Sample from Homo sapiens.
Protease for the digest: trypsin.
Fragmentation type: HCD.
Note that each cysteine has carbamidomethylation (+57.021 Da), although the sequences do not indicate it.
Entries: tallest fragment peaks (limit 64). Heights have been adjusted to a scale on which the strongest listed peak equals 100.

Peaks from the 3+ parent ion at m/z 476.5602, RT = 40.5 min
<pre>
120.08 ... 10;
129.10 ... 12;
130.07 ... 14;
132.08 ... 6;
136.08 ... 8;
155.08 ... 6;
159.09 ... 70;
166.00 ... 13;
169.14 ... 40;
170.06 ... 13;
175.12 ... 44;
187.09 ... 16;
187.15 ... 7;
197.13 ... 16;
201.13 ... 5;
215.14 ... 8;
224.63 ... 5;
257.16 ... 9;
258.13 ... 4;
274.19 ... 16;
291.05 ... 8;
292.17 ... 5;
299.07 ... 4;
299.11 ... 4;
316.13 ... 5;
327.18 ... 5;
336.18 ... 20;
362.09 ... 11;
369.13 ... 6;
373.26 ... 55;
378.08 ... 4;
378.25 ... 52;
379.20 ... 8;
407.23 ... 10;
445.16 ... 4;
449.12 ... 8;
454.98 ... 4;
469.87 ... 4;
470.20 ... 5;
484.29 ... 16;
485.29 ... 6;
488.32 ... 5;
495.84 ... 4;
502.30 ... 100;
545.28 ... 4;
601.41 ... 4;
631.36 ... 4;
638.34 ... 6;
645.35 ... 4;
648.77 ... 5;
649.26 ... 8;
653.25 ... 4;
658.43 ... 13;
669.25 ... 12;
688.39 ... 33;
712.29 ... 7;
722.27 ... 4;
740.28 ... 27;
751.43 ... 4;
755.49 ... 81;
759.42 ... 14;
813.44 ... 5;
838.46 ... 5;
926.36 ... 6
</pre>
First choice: [Carbamyl]-KYSSCAWEVVR
Estimated probability: 0.98
Formula: C62H94N18O19S
Error: -5.3 ppm
Backbone bonds with an ion: 6 of 10
Measured neutral mass: 1426.659 Da
Residues the ladder does not order: K1-C5
Matched peaks:
175.12,y1
274.19,y2
373.26,y3
502.30,y4
688.39,y5
759.42,y6
257.16,y2-NH3
484.29,y4-H2O
336.18,y5-NH3 2+
258.13,internal-AW
316.13,internal-WE
136.08,immonium Y
159.09,immonium W